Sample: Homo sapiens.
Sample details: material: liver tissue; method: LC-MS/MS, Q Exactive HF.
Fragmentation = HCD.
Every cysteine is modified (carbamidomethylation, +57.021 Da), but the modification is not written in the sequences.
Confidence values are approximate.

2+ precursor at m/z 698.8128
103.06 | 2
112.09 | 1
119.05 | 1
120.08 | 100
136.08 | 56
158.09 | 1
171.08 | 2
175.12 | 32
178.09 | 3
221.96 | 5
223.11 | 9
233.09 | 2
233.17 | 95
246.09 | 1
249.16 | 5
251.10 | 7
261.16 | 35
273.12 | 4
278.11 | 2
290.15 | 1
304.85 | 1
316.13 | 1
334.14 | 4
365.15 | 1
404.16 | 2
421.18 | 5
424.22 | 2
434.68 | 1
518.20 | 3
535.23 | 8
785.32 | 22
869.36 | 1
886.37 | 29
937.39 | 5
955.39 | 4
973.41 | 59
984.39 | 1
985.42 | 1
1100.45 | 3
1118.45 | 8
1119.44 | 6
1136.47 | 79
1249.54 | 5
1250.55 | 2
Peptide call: FLYSTSYNMDR [99%]
Theoretical neutral mass: 1395.6129 Da | Precursor error: -1.3 ppm | Bonds covered: 8 of 10 | From protein: 11-beta-hydroxysteroid dehydrogenase 1 (HSD11B1, P28845) | Location: 278-288 | Organism: Homo sapiens | Precursor neutral mass: 1395.611 Da
Peak identities:
103.06 | 2 "?"
112.09 | 1 "R-NH3 immonium"
119.05 | 1 "?"
120.08 | 100 "F immonium"
136.08 | 56 "Y immonium"
158.09 | 1 "y1-NH3"
171.08 | 2 "?"
175.12 | 32 "y1"
178.09 | 3 "?"
221.96 | 5 "?"
223.11 | 9 "internal YS-CO"
233.09 | 2 "internal YS-H2O"
233.17 | 95 "a2"
246.09 | 1 "internal NM"
249.16 | 5 "?"
251.10 | 7 "internal YS"
261.16 | 35 "b2"
273.12 | 4 "y2-NH3"
278.11 | 2 "internal YN"
290.15 | 1 "y2"
304.85 | 1 "?"
316.13 | 1 "?"
334.14 | 4 "?"
365.15 | 1 "internal SYN"
404.16 | 2 "y3-NH3"
421.18 | 5 "y3"
424.22 | 2 "b3"
434.68 | 1 "y7-H2O 2+"
518.20 | 3 "y4-NH3"
535.23 | 8 "y4"
785.32 | 22 "y6"
869.36 | 1 "?"
886.37 | 29 "y7"
937.39 | 5 "?"
955.39 | 4 "y8-H2O"
973.41 | 59 "y8"
984.39 | 1 "?"
985.42 | 1 "?"
1100.45 | 3 "?"
1118.45 | 8 "y9-H2O"
1119.44 | 6 "y9-NH3"
1136.47 | 79 "y9"
1249.54 | 5 "?"
1250.55 | 2 "?"